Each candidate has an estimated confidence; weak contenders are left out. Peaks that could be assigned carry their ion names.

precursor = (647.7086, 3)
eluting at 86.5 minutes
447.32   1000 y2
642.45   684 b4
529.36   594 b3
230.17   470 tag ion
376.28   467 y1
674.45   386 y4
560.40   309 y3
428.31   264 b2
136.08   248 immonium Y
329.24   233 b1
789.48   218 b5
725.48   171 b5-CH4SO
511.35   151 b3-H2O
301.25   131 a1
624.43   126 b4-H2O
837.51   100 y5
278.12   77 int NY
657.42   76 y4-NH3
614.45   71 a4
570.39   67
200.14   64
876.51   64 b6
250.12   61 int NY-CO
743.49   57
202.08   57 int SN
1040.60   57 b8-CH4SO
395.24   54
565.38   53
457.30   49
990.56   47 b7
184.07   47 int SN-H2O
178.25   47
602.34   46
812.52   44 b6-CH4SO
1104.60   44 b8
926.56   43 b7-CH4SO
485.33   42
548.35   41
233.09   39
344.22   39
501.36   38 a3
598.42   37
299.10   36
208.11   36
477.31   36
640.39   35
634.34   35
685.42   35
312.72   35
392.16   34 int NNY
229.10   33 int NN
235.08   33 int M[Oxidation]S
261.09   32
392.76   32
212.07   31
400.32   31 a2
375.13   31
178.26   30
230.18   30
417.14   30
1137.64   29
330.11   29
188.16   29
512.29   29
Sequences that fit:
- [TMT6plex]-VVTLM[Oxidation]SNNYNIAK[TMT6plex] (very high, 99%)
Intensity explained: 84%
Cleavages seen: 12 of 12
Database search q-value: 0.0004
Order taken from the database: none

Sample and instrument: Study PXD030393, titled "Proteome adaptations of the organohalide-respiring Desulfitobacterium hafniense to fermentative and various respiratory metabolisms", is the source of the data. Biological source: Desulfitobacterium hafniense DCB-2. Sample conditions: strain: DCB-2; material: cells; extract: OFF-Gel peptide fraction; fraction: 12. Enzyme used for proteolysis: trypsin. Which instrument and fragmentation? Orbitrap Fusion Lumos and HCD.